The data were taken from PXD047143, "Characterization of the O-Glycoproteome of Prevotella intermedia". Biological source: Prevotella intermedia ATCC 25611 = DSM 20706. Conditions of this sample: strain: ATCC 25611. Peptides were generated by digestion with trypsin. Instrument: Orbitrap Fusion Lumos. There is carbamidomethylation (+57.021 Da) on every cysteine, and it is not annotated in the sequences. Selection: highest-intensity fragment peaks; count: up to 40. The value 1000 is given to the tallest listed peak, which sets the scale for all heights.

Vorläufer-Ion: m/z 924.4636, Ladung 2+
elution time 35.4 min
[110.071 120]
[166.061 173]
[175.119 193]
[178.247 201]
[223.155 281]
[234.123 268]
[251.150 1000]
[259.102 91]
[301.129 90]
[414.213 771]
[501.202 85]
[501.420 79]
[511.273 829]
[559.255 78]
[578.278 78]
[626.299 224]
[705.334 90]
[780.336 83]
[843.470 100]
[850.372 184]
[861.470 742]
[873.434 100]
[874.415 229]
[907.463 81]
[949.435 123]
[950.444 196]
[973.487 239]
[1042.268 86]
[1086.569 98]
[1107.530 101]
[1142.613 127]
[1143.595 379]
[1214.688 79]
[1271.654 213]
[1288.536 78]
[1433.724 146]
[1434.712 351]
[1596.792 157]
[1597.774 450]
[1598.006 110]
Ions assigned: imm(H) = 110.07; y1 = 175.12; a2 = 223.16; b2 = 251.15; int. HY = 301.13; b3 = 414.21; y5 = 511.27; y6 = 626.30; b5 = 705.33; y8 = 874.42; y9 = 973.49; y10 = 1086.57; y11 = 1143.60; y12 = 1271.65; y13 = 1434.71; y14 = 1597.77
Best hit: LHYYQGLVTFN[+0.9840]AGAHR
ID confidence: 0.99
Other candidates: none
Molecular formula: C85H122N24O23; Calculated monoisotopic mass: 1846.9115 Da; Cleavages seen: 10 of 15; Precursor neutral mass: 1846.913 Da; Residues whose order the peaks leave open: L1-H2, T9-F10, A12-H15